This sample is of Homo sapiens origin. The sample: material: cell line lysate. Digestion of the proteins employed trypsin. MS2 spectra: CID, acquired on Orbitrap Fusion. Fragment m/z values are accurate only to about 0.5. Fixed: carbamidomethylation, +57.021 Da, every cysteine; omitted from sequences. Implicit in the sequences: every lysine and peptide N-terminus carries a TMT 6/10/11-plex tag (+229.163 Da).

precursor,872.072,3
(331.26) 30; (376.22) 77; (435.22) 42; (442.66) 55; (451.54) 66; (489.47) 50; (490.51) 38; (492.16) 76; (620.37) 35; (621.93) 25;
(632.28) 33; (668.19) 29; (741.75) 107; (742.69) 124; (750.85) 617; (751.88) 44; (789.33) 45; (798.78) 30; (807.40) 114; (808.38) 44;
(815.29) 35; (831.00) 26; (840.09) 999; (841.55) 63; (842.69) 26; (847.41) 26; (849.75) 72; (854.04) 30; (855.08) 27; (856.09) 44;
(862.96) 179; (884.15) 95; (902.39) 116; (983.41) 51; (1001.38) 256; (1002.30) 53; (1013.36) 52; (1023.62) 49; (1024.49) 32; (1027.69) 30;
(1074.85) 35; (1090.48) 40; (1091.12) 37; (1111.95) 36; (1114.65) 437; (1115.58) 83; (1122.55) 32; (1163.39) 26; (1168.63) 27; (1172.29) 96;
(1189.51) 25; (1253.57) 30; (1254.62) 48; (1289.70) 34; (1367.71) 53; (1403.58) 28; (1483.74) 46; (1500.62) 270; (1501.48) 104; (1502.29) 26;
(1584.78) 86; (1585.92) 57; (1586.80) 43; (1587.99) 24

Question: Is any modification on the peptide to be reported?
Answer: No modification to report.

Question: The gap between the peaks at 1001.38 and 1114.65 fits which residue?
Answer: The two peaks differ by 113.27; this matches leucine or isoleucine (L/I), residue mass 113.08.

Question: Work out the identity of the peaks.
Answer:
435.22 y3 +YPR
789.33 y6 +CGH
1403.58 y12
1500.62 y13 +P
750.85 y13^2+
807.40 y14^2+ +I
668.19 b3 +DYC
815.29 b4 +F
1001.38 b6 +SV
1114.65 b7 +I
1090.48 b17^2+
1172.29 b18^2+ +Y
741.75 y13-H2O^2+
983.41 b6-H2O
902.39 y7 or b5
1002.30 b6 isotope
1115.58 b7 isotope
1501.48 y13 isotope

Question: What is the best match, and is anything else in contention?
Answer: DYCFSVIPNTNGDICGHYPR (prob. 0.99)

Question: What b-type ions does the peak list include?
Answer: b3, b4, b6, b7, b17 and b18.

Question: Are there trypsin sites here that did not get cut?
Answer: Count: 0.

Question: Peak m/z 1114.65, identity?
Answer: The peak at m/z 1114.65 belongs to b7, i.e. the first 7 residues (DYCFSVI), charge 1+.

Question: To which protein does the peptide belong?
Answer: Phosphatidylinositol-3,5-bisphosphate 3-phosphatase MTMR14 (MTMR14, Q8NCE2), residues 68 to 87.